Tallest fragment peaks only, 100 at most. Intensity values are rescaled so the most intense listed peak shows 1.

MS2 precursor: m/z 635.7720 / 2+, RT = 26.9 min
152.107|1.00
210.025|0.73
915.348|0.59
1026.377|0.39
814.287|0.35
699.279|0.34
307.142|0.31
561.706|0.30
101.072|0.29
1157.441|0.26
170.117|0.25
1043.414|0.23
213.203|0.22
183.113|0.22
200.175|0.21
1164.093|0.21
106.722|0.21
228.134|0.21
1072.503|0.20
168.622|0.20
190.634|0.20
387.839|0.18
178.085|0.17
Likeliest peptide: INQTDDNYC[Carbamidomethyl]K
Probability correct: 0.99
PTMs: carbamidomethylation on C9
Precursor mass error: -0.1 ppm
Backbone bonds with an ion: 5 of 9
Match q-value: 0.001
Precursor neutral mass: 1269.529 Da
Order taken from the database: T4-D5, D6-Y8, C9-K10
Peak identities:
- y7, 915.348
- y8-NH3, 1026.377
- y5, 699.279
- y2, 307.142
- immonium Q, 101.072
- y9, 1157.441
- y8, 1043.414
- b2, 228.134

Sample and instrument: The peptides result from digestion with trypsin. Data were collected with HCD fragmentation on Q Exactive.